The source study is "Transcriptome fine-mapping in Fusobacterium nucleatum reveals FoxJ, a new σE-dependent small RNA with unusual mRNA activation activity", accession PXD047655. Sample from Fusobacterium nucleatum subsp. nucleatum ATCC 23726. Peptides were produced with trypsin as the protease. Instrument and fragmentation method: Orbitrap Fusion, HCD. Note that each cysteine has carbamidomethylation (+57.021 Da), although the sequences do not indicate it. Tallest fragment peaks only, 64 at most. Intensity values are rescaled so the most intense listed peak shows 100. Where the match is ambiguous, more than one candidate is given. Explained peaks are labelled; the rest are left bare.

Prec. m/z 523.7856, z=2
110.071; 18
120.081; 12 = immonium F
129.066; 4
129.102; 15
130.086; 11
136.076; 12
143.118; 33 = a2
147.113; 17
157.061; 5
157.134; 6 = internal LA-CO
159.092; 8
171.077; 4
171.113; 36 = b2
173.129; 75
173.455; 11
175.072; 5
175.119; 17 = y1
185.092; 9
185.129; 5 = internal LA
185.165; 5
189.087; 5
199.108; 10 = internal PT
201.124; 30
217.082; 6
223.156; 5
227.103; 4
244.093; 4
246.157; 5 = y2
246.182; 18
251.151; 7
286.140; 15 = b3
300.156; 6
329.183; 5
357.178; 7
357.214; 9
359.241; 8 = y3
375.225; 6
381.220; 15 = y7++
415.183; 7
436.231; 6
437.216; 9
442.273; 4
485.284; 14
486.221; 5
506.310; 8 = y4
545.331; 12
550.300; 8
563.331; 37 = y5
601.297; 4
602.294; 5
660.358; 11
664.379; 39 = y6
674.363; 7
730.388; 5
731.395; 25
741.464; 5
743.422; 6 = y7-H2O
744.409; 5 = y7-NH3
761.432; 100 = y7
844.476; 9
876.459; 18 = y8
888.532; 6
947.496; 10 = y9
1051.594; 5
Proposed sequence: VADPTGFLAR, probability 99%
Elemental formula: C47H75N13O14; Monoisotopic mass: 1045.5556 Da; Precursor error: +1.0 ppm; Backbone bonds with an ion: 9 of 9; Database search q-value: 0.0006; From protein: Alkyl hydroperoxide reductase C (ahpC, D5RDF0); Organism: Fusobacterium nucleatum; Measured neutral mass: 1045.557 Da; Specificity: one end was not made by the enzyme; Residues whose order the peaks leave open: none